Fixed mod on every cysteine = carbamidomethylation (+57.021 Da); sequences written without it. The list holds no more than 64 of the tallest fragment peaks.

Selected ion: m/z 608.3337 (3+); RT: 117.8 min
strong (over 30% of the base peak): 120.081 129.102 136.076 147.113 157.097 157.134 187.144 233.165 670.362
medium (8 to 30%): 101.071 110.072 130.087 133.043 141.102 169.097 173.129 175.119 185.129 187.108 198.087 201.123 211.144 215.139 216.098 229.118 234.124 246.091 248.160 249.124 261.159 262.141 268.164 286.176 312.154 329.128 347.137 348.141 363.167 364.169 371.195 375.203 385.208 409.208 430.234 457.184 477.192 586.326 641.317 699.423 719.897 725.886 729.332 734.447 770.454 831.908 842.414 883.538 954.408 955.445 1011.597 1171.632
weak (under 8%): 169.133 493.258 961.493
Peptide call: GVLDVPACQIAIRPEGK 0.99
Mods: only the fixed ones
Theoretical neutral mass: 1821.9771 Da
Intensity explained: 36%
Bond coverage: 11 of 16
From protein: 1-phosphatidylinositol 4,5-bisphosphate phosphodiesterase gamma-1 (PLCG1, P19174)
Organism: Homo sapiens
Neutral mass: 1821.979 Da
Stretches of unproven order: G1-V2, L3-D4, P6-A7, P14-G16
What each peak is: 129.102 (a(2)), 670.362 (y(12)++), 147.113 (y(1)), 157.097 (b(2)), 586.326 (y(5)), 329.128 (int PAC), 770.454 (y(7)), 385.208 (b(4)), 130.087 (y(1)-NH3), 883.538 (y(8)), 312.154 (int DVP), 1011.597 (y(9)), 187.108 (y(2)-NH3), 1171.632 (y(10)), 457.184 (int PACQ), 133.043 (Imm-C(cam)), 101.071 (Imm-Q), 430.234 (y(4)), 719.897 (y(13)++), 268.164 (int VPA), 699.423 (y(6))

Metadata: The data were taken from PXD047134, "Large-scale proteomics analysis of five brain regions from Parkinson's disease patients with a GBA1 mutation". Organism(s): Homo sapiens. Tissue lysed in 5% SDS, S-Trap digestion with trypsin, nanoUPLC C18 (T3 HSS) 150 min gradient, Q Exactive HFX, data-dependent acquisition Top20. Experimental condition: material: brain tissue; clinical group: idiopathic Parkinson's disease. Digestion protease: trypsin. Tandem mass spectra were obtained by HCD.